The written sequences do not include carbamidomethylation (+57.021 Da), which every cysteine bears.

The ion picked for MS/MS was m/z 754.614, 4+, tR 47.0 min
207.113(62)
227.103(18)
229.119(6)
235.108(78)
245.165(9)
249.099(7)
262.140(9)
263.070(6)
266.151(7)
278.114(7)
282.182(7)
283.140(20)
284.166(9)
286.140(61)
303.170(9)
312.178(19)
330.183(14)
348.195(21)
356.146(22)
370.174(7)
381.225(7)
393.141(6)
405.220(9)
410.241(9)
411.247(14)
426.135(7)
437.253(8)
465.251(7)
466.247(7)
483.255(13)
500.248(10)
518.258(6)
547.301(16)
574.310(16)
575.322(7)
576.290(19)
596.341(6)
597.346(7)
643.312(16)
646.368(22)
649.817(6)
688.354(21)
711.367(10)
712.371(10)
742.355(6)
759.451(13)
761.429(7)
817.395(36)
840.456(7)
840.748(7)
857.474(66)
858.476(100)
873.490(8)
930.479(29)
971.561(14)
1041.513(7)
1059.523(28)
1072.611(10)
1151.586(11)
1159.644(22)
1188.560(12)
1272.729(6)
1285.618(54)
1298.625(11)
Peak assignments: 312.178 is y2 +HR; 411.247 is y3 +V; 574.310 is y4 +Y; 688.354 is y5 +N; 817.395 is y6 +E; 930.479 is y7 +I; 1059.523 is y8 +E; 1188.560 is y9 +E; 1285.618 is y10 +P; 643.312 is y10²⁺; 286.140 is b3 +GLD; 1041.513 is y8-H2O; 282.182 is internal PAI; 356.146 is internal PEE; 393.141 is internal NYD; 410.241 is internal PAIQ; 426.135 is internal YDM(+15.99); 547.301 is internal PAIQH; 646.368 is internal PAIQHV
Best candidate: GLDFPAIQHVINYDM(+15.99)PEEIENYVHR, probable
Explained intensity: 36%
Bonds covered: 10 of 24
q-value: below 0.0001
From protein: Probable ATP-dependent RNA helicase DDX41 (DDX41, Q9UJV9)
Protein's organism: Homo sapiens
Order taken from the database: G1-D3, F4-M15, H24-R25

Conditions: The biological material was derived from Homo sapiens. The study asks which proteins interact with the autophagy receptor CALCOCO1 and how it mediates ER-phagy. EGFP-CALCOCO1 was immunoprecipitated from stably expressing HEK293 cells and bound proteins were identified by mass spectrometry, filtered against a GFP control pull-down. Experimental condition: strain: Flp-In T-REx HEK293; material: cell lysate; genotype: stable expression of EGFP-CALCOCO1; treatment: bait: EGFP-CALCOCO1; extract: GFP immunoprecipitate. Proteins were subjected to digestion with trypsin. Spectra were acquired by HCD fragmentation; the instrument was Q Exactive.